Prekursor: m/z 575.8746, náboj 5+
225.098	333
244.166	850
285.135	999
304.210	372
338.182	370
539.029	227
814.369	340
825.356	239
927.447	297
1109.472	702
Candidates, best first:
1. FHFYRGDGEIMAWISHIHC[Carbamidomethyl]IC[Carbamidomethyl]PK as its M+1 isotope (toss-up)
Peaks accounted for:
| m/z | ion |
|---|---|
| 225.098 | internal SH |
| 244.166 | y2 |
| 285.135 | b2 |
| 338.182 | internal ISH |
| 814.369 | y6 |
| 927.447 | y7 |
| 1109.472 | b9 |

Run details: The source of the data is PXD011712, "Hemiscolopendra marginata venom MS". Derived from Hemiscolopendra marginata. The sample: material: whole venom; treatment: spiked with E. coli protein standards. The protease used was trypsin. The experiment used Q Exactive as its mass spectrometer.